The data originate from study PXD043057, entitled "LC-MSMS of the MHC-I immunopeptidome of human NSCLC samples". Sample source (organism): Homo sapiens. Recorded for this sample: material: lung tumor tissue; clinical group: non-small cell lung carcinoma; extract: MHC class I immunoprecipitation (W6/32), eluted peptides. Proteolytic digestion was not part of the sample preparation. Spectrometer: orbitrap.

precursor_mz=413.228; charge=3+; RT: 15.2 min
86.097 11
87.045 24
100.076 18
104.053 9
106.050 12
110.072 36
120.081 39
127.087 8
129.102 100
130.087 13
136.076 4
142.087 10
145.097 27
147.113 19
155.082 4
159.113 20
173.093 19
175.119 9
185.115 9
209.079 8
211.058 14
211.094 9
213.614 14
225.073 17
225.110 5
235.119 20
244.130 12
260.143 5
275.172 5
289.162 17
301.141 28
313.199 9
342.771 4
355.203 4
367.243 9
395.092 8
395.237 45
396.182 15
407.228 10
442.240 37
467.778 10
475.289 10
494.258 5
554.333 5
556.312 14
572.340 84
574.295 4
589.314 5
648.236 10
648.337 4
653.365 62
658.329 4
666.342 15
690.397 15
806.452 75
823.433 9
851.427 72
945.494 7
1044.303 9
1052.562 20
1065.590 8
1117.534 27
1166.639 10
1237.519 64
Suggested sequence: ATMKPHPTVQK
Est. probability: 99%
Molecular formula: C54H92N16O15S | Monoisotopic mass: 1236.6649 Da | Intensity explained: 39% | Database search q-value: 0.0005 | Protein match: RalBP1-associated Eps domain-containing protein 2 (REPS2, Q8NFH8) | Protein's organism: Homo sapiens | Observed mass: 1236.662 Da | Residues the ladder does not order: T8-V9
Fragment matches:
- y1, 147.113
- y2, 275.172
- y4, 475.289
- y5, 572.340
- y6++, 355.203
- y7, 806.452
- y8++, 467.778
- y9, 1065.590
- y10, 1166.639
- b2, 173.093
- b6, 666.342
- y1-H2O, 129.102
- y1-NH3, 130.087
- y5-H2O, 554.333
- b2-H2O, 155.082
- b6-H2O, 648.337
- b9-H2O, 945.494
- a2, 145.097
- precursor-H2O+++, 407.228
- int MKPH, 494.258
- M immonium, 104.053
- H immonium, 110.072